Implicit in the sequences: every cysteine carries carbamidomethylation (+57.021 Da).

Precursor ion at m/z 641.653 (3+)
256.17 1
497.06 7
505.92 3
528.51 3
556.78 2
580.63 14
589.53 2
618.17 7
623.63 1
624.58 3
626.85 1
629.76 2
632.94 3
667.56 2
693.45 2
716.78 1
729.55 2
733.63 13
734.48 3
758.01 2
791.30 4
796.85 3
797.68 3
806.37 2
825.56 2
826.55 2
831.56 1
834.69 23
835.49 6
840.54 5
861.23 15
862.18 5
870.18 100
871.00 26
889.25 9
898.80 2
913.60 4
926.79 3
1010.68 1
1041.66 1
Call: ALASDLRADQSKEEFDK
Probability correct: 0.99
Mods: none; Elemental formula: C81H131N23O31; Monoisotopic mass: 1921.9381 Da; Intensity explained: 65%; Protein's organism: Staphylococcus aureus; Neutral mass: 1921.937 Da; Residues whose order the peaks leave open: S4-D5, L6-D9, Q10-D16
Marked peaks:
y15^3+: 580.63
y16^3+: 618.17
y12^2+: 733.63
y14^2+: 834.69
y15-H2O^2+ or y15-NH3^2+: 861.23
y15^2+: 870.18
b16^2+: 889.25
b9: 913.60
y16^2+: 926.79

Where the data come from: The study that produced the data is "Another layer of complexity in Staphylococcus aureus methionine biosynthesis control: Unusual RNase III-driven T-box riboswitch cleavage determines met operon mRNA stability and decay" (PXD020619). Biological source: Staphylococcus aureus subsp. aureus str. Newman. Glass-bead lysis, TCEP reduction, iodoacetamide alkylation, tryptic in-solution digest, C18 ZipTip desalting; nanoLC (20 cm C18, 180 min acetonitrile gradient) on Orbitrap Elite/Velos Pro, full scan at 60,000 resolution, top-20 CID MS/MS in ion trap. The sample: strain: Newman; material: cells; medium: chemically defined medium without methionine; treatment: methionine addition after methionine deprivation; dose: 10 mM methionine; time: 60 min after methionine addition; method: Orbitrap Elite, label-free. The sample was digested using trypsin. Fragmented by CID. Fragment m/z values are accurate only to about 0.5.